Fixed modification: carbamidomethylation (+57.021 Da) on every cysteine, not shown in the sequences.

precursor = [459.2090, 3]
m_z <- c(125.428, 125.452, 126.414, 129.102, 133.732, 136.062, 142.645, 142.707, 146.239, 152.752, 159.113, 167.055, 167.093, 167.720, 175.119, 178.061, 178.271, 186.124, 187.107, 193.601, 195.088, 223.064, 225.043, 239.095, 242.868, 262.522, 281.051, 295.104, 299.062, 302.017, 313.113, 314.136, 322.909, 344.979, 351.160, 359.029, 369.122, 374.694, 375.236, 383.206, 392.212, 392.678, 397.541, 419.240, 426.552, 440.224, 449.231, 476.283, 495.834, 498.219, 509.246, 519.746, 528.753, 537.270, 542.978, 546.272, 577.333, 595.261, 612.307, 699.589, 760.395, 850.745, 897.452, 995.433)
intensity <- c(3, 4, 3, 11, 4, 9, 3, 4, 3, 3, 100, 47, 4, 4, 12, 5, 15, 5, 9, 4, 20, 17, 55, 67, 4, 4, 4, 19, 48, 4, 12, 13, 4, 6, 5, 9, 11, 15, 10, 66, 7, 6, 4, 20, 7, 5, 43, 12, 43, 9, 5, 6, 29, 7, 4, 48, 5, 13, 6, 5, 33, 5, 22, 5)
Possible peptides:
- SVGHHGGS[+79.9663]TTSLR (confidence 98%)
Elemental formula: C52H87N20O22P; Monoisotopic mass: 1374.6041 Da; Error: +0.7 ppm; Bonds covered: 6 of 12; Observed mass: 1374.605 Da
Fragment ions: {"y1 +R": 175.119, "y3 +SL": 375.236, "y4 +T": 476.283, "y5 +T": 577.333, "y9": 995.433, "y9^2": 498.219, "y11^2 +GH": 595.261, "b2 +SV": 187.107, "y8-H3PO4": 760.395, "y9-H3PO4": 897.452, "y9-H3PO4^2": 449.231, "y11-H3PO4^2": 546.272, "b8-H3PO4^2": 351.160, "a2": 159.113, "p-H3PO4^3": 426.552}

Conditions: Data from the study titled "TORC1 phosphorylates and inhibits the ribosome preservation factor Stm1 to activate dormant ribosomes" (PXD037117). The study covers Saccharomyces cerevisiae and Homo sapiens. Sample details: extract: phosphopeptides (Fe(III)-IMAC enrichment). Mass spectrometer: Orbitrap Fusion Lumos.